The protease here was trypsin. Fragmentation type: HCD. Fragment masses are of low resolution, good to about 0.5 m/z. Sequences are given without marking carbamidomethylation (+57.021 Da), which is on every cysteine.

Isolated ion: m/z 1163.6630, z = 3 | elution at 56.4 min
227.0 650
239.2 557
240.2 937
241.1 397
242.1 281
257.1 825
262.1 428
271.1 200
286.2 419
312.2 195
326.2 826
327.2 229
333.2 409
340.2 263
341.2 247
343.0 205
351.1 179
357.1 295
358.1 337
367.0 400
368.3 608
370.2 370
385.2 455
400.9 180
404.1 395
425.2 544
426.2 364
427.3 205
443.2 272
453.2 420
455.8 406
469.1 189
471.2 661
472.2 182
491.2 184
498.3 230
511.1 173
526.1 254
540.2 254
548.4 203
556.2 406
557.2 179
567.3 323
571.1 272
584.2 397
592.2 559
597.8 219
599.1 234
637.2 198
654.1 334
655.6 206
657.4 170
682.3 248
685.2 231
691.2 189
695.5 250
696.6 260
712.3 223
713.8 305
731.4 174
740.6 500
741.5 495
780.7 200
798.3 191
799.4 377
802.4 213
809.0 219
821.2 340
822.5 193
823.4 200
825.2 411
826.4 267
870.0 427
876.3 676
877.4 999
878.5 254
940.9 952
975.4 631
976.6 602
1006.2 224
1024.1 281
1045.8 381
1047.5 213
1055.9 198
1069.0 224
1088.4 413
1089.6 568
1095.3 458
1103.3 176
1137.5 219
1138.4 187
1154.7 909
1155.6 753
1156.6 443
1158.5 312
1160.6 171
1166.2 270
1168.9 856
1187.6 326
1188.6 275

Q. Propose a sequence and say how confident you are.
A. TAIAGGIKLDTLPEVIQQKPDLVIVGGGITSAADK (0.99)

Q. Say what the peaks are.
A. 262.1 y2 | 333.2 y3 | 404.1 y4 | 491.2 y5 | 592.2 y6 | 876.3 y10 | 975.4 y11 | 1088.4 y12 | 1187.6 y13 | 821.2 y17++ | 357.1 b4 | 471.2 b6 | 584.2 b7 | 712.3 b8 | 740.6 b15++ | 1095.3 b21++ | 802.4 y9-NH3 | 453.2 b6-H2O | 443.2 a6 | 472.2 b6 isotope | 1188.6 y13 isotope

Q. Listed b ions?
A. b4, b6, b7, b8, b15 and b21.

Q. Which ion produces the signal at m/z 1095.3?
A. The ion b21++ accounts for m/z 1095.3: the first 21 residues (TAIAGGIKLDTLPEVIQQKPD), charge 2+.

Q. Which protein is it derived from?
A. 3-hexulose-6-phosphate synthase (hxlA, P42405), residues 162 to 196.

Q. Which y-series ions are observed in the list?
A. y2, y3, y4, y5, y6, y10, y11, y12, y13 and y17.